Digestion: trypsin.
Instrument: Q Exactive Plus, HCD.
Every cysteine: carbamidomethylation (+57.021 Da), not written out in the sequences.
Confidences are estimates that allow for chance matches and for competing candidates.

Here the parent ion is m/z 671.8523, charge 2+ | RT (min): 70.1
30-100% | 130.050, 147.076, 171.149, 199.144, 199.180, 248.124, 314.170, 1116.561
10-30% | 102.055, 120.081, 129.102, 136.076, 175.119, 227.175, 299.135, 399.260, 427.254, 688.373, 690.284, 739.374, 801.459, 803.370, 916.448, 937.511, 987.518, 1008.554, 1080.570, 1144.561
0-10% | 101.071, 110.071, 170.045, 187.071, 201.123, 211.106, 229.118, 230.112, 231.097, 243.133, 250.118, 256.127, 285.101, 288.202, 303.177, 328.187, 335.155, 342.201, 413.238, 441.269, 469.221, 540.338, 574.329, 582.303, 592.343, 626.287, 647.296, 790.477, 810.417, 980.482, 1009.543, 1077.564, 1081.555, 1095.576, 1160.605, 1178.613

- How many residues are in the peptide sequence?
  The peptide has 12 residues.

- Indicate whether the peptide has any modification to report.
  Reportable modification: yes; oxidation on M8.

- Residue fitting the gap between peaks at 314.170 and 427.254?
  Observed 113.084, residue mass 113.084, matched to leucine or isoleucine (L/I).

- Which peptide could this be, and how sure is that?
  1) VVDLILHM[+15.9949]ASTQ	99%

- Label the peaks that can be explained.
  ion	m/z
imm Q	101.07
imm H	110.07
y1-NH3	130.05
y1	147.08
a2	171.15
b2	199.14
int DL-CO	201.12
int DL	229.12
y2-H2O	230.11
y2-NH3	231.10
y2	248.12
int HM[+15.9949]	285.10
b3	314.17
int VDL	328.19
y3	335.16
int DLI	342.20
a4	399.26
b4	427.25
int VDLI	441.27
int LHM[+15.9949]A	469.22
b5	540.34
y6-CH4SO	626.29
y6	690.28
y7-CH4SO	739.37
b7	790.48
y7	803.37
y8	916.45
b8	937.51
b9	1008.55
b10-H2O	1077.56
y10-CH4SO	1080.57
b10	1095.58
y10	1144.56
b11-H2O	1178.61
Probable co-eluting peptide: ILEGELNSLQAR, 2+, precursor 671.87. Ions: y1 175.12, b2 227.18, b4 413.24, y5 574.33, y6 688.37, y7 801.46, y9 987.52, y10 1116.56